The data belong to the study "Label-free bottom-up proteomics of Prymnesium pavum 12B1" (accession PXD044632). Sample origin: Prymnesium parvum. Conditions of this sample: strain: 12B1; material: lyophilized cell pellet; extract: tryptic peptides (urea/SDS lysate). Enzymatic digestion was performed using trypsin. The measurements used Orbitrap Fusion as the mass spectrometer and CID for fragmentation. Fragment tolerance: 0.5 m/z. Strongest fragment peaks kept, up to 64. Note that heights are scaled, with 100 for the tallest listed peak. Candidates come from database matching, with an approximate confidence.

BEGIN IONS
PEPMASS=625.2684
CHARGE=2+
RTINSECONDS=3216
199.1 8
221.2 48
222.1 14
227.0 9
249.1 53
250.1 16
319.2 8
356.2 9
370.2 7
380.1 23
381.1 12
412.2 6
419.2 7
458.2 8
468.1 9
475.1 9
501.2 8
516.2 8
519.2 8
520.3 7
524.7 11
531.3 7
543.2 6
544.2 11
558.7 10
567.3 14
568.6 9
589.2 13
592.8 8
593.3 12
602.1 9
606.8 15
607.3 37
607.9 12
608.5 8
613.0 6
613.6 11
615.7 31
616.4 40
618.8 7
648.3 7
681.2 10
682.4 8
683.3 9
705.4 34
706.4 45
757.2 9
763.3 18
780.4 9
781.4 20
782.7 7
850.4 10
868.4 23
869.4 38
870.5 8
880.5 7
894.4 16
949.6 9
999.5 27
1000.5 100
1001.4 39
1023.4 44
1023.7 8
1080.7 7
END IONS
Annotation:
ion	m/z
a2	199.1
y2	249.1
b3	356.2
b9^2+	501.2
parent-H2O^2+	616.4
y6	648.3
y7	763.3
y8	894.4
y9	1023.4
Best candidate: LLEMDADRGDD (confidence 0.99)
Modified residues: none; Share of listed intensity explained: 19%; Cleavages seen: 5 of 10; Protein: Uncharacterized protein (AB1Y20_021191, A0AB34JJX8); Species: Prymnesium parvum; Precursor neutral mass: 1248.522 Da; Residues whose order the peaks leave open: A6-G9